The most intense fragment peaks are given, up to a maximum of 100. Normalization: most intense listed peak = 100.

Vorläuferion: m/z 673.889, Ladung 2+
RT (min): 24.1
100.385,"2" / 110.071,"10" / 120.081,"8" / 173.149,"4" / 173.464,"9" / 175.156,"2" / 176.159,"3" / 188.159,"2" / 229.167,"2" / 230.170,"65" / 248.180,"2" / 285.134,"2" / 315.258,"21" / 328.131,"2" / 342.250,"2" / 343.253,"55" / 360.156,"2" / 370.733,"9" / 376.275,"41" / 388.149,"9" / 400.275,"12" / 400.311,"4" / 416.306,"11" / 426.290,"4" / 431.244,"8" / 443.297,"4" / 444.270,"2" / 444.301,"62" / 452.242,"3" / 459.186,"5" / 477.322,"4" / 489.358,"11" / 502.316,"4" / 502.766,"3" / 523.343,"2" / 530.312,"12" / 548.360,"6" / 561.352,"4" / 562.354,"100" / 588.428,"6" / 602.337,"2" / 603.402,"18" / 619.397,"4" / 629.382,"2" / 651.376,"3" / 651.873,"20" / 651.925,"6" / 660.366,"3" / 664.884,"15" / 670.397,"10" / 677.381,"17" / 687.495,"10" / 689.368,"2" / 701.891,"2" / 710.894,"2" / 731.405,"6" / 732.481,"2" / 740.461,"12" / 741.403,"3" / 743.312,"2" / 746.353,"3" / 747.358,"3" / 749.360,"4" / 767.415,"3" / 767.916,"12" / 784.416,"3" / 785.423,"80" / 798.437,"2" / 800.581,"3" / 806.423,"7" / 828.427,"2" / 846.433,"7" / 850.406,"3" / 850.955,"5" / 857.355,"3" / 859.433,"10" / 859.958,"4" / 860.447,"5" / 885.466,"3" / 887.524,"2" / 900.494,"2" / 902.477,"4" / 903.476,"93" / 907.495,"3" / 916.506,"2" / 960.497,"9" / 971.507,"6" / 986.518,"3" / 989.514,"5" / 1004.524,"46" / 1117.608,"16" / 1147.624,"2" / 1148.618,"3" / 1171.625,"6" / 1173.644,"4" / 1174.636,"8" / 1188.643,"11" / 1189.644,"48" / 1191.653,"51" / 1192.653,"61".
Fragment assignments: 376.275 (y1+), 562.354 (y2+), 677.381 (y3+), 806.423 (y4+), 903.476 (y5+), 452.242 (y5++), 1004.524 (y6+), 502.766 (y6++), 343.253 (b1+), 444.301 (b2+), 670.397 (b4+), 785.423 (b5+), 971.507 (b6+), 885.466 (y5-H2O+), 986.518 (y6-H2O+), 426.290 (b2-H2O+), 523.343 (b3-H2O+), 767.415 (b5-H2O+), 315.258 (a1+), 416.306 (a2+), 664.884 (parent-H2O++), 230.170 (cleaved tag)
Proposed sequence: (+229.16)-LTPEDWK(+229.16)
Estimated probability: 0.99
Other contenders: none
Calculated monoisotopic mass: 1345.7647 Da
Matched intensity: 54%
Bond coverage: 6 of 6
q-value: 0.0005
Neutral mass: 1345.763 Da
Residues whose order the peaks leave open: none

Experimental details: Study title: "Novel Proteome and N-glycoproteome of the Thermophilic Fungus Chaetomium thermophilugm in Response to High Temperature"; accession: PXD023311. The sample was obtained from Thermochaetoides thermophila. Experimental condition: strain: CGMCC 3.17990; material: mycelium; medium: CCM medium; time: 3 days growth; temperature: 30, 50 and 55 °C mixed in one TMT set; fraction: 2. Digestion: trypsin. The measurements used Q Exactive Plus as the mass spectrometer and HCD for fragmentation.